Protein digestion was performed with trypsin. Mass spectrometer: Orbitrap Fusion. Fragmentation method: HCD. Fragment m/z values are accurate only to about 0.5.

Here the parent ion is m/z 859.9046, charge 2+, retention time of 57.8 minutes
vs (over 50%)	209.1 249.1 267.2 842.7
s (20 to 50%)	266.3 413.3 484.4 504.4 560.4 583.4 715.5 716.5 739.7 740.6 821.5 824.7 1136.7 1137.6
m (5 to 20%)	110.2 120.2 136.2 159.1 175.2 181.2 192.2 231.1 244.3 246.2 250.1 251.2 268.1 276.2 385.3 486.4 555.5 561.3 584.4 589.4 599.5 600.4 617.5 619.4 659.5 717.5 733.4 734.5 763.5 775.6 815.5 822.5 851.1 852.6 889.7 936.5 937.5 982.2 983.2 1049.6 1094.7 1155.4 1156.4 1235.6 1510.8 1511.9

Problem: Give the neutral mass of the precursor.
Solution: The m/z less the proton mass (1.00728), all multiplied by 2, is 1717.795 Da.

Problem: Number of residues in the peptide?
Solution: 16 residues in total.

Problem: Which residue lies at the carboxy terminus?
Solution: R, that is, arginine.

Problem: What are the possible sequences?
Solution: AHGFAVSLDSDDVETR
Probability: 99%

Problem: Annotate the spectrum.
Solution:
| m/z | ion |
|---|---|
| 175.2 | y1 |
| 276.2 | y2 |
| 504.4 | y4 |
| 619.4 | y5 |
| 734.5 | y6 |
| 821.5 | y7 |
| 936.5 | y8 |
| 1049.6 | y9 |
| 1136.7 | y10 |
| 1235.6 | y11 |
| 1510.8 | y14 |
| 824.7 | y15++ |
| 209.1 | b2 |
| 266.3 | b3 |
| 413.3 | b4 |
| 484.4 | b5 |
| 583.4 | b6 |
| 486.4 | y4-H2O |
| 181.2 | a2 |
| 385.3 | a4 |
| 555.5 | a6 |
| 851.1 | p-H2O++ |
| 110.2 | H immonium |
| 120.2 | F immonium |
| 584.4 | b6 iso1 |
| 937.5 | y8 iso1 |
| 1137.6 | y10 iso1 |
| 1511.9 | y14 iso1 |

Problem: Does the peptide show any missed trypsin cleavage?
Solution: None.